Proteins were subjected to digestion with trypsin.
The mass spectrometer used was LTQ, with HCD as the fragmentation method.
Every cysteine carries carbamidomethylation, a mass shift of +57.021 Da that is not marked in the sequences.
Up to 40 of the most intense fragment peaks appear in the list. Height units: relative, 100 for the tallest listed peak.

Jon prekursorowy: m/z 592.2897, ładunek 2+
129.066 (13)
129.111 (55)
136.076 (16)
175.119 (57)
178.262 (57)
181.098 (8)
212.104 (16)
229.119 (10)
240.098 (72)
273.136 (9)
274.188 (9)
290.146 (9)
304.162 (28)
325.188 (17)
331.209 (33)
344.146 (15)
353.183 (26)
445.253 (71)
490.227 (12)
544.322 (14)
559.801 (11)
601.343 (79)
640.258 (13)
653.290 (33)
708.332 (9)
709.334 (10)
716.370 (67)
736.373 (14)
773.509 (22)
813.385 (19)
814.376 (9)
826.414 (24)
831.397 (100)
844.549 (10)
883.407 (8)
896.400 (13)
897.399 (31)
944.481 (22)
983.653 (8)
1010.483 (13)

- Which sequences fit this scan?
  1. [-17.0265]-QQLDDGVNGVR (99%)

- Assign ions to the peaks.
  {"175.12": "y1+", "212.10": "a2+", "229.12": "internal-LD", "240.10": "b2+", "274.19": "y2+", "325.19": "a3+", "331.21": "y3+", "344.15": "internal-LDD", "353.18": "b3+", "445.25": "y4+", "544.32": "y5+", "601.34": "y6+", "640.26": "b6+", "716.37": "y7+", "813.39": "y8-H2O+", "814.38": "y8-NH3+", "831.40": "y8+", "944.48": "y9+"}

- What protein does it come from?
  Peptide chain release factor 2 (prfB, Q2K9N9), residues 5 to 15.

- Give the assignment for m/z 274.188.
  Ion y2+ is the peak at m/z 274.188: the last 2 residues (VR), charge 1+.